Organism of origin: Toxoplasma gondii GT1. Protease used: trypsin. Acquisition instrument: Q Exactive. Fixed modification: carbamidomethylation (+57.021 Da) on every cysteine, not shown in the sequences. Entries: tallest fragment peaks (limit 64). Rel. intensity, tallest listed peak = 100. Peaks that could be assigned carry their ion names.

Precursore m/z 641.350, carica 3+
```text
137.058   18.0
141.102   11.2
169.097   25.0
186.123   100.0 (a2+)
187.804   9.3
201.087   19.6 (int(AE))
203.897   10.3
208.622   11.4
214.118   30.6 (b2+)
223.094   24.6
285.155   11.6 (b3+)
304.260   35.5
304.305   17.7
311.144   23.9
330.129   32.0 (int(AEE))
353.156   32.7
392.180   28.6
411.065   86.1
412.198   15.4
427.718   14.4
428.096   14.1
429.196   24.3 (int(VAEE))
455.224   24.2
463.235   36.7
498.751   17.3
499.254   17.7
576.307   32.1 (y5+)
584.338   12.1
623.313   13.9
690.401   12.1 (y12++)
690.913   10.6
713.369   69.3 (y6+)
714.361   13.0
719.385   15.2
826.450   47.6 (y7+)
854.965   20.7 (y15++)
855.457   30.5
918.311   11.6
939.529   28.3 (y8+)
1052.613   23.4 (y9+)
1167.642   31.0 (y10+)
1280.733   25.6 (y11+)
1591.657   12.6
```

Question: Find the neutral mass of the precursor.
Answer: Applying (m/z − 1.00728) × 3 yields 1921.028 Da.

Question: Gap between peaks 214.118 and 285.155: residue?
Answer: For a gap of 71.037, the match is alanine (A), with residue mass 71.037.

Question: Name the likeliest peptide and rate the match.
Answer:
* NVAEEVIDLLLHSVQSR - near certain, 99%

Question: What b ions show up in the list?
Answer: b2 and b3.

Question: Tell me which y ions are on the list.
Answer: y5, y6, y7, y8, y9, y10, y11, y12 and y15.

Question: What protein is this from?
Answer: Signal recognition particle receptor alpha subunit (TGGT1_280610, S7UTQ2), residues 282 to 298.

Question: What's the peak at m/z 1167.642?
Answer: That peak, m/z 1167.642, is y10+: the last 10 residues (DLLLHSVQSR), charge 1+.